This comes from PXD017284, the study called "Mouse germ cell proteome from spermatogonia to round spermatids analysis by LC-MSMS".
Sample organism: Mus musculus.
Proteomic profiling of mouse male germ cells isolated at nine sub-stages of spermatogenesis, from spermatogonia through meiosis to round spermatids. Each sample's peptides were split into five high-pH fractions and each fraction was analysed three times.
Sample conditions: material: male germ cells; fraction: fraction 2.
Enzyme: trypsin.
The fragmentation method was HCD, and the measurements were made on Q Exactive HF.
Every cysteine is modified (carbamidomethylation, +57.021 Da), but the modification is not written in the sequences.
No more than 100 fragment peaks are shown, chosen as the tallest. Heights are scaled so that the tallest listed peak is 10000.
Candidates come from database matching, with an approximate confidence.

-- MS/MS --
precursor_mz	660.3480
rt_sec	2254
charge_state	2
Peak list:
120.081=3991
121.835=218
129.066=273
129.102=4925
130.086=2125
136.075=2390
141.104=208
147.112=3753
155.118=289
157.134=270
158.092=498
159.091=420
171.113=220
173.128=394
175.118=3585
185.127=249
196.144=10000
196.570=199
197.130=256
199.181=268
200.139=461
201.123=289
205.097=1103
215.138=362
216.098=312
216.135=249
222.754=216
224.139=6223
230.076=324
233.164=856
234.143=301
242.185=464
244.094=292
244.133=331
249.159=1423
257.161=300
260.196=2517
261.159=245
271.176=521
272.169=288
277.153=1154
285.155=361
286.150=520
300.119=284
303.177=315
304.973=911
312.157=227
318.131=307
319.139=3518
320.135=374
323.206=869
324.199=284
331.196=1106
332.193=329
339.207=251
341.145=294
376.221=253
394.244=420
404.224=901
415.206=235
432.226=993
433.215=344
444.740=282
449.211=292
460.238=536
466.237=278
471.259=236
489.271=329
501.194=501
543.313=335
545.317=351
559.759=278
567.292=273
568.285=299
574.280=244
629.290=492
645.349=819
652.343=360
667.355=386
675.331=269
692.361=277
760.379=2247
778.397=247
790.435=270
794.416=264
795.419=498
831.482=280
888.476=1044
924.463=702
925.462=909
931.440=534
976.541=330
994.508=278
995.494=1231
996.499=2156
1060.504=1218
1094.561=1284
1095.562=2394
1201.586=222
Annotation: y_1 at 147.11, y_2 at 260.20, y_4 at 489.27, y_6 at 645.35, y_7 at 760.38, y_8 at 888.48, y_8^2 at 444.74, b_2 at 205.10, b_3 at 319.14, b_4 at 432.23, b_10 at 1060.50, y_1-H2O at 129.10, y_1-NH3 at 130.09, y_2-H2O at 242.19, y_4-H2O at 471.26, int(GNL) at 285.16, imm F at 120.08
Putative IDs:
1) FGNLKN(+0.98)GVNDIK | 99%
Monoisotopic mass: 1318.6881 Da | Mass error: -5.0 ppm | Bonds covered: 8 of 11 | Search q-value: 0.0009 | From protein: cAMP-dependent protein kinase catalytic subunit alpha (Prkaca, P05132) | Location: 282-293 | Taxon: Mus musculus | Measured neutral mass: 1318.681 Da | Order not shown by the fragments: F1-G2, G7-V8, N9-D10